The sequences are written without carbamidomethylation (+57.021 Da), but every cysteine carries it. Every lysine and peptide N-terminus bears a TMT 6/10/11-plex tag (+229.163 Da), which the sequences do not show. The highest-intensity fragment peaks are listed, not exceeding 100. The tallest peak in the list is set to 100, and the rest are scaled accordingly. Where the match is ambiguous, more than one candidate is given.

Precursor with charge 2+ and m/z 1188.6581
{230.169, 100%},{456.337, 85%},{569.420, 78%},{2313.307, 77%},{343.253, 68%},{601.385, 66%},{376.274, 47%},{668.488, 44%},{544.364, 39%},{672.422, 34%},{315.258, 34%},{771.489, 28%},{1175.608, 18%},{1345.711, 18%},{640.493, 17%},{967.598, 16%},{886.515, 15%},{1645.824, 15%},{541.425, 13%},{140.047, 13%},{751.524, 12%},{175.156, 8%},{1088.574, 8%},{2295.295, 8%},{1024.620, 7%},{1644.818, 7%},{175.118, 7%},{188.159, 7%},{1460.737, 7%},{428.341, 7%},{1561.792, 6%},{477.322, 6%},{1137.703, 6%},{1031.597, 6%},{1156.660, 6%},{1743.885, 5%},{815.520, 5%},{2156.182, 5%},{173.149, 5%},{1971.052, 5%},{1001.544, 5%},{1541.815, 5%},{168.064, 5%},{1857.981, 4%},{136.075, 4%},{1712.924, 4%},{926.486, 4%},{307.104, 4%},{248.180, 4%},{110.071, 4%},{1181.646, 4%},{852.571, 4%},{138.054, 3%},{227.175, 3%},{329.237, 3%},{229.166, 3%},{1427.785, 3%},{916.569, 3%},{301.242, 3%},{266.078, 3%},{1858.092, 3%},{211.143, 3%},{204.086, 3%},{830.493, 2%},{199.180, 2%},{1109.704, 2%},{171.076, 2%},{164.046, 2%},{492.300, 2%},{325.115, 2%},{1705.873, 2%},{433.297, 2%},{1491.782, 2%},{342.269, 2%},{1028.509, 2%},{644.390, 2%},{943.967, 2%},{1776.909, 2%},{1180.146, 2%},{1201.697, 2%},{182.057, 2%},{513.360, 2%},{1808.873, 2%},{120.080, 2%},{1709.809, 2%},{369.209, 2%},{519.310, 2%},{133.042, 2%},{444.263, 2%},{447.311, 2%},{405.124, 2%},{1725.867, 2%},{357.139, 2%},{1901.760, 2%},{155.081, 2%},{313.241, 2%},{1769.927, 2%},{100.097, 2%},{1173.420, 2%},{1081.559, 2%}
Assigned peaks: 155.08 (int(GP)), 199.18 (int(LI-CO)), 227.18 (int(LI)), 230.17 (tag ion), 315.26 (a1), 343.25 (b1), 376.27 (y1), 405.12 (int(SSDD)), 428.34 (a2), 447.31 (y2), 456.34 (b2), 541.43 (a3), 544.36 (y3), 569.42 (b3), 601.39 (y4), 640.49 (a4), 668.49 (b4), 672.42 (y5), 751.52 (b5-CH4SO), 771.49 (y6), 815.52 (b5), 852.57 (b6-CH4SO), 886.52 (y7), 916.57 (b6), 967.60 (b7-CH4SO), 1001.54 (y8), 1024.62 (b8-CH4SO), 1031.60 (b7), 1088.57 (y9), 1137.70 (b9-CH4SO), 1156.66 (p-CH4SO 2+), 1175.61 (y10), 1180.15 (p-NH3 2+), 1201.70 (b9), 1345.71 (y12), 1460.74 (y13), 1541.82 (b13-CH4SO), 1561.79 (y14), 1644.82 (y15-CH4SO), 1743.89 (y16-CH4SO)
Rank 1: ILIVM(ox)TDGISSDDVAGPAK
Probability: 0.99
Modified residues: oxidation on M5; Elemental formula: C98[13C]8H180N22[15N]2O34S; Precursor mass error: -0.3 ppm; Backbone bonds with an ion: 17 of 18; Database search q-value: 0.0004; Protein match: VWFA domain-containing protein (NEMVEDRAFT_v1g86595, A7RM80); Organism: Nematostella vectensis

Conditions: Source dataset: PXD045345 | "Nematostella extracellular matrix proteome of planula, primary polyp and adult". The sample is from Nematostella vectensis. Experimental condition: material: decellularized mesoglea (extracellular matrix). For digestion, trypsin was used. Tandem mass spectra were obtained on Q Exactive.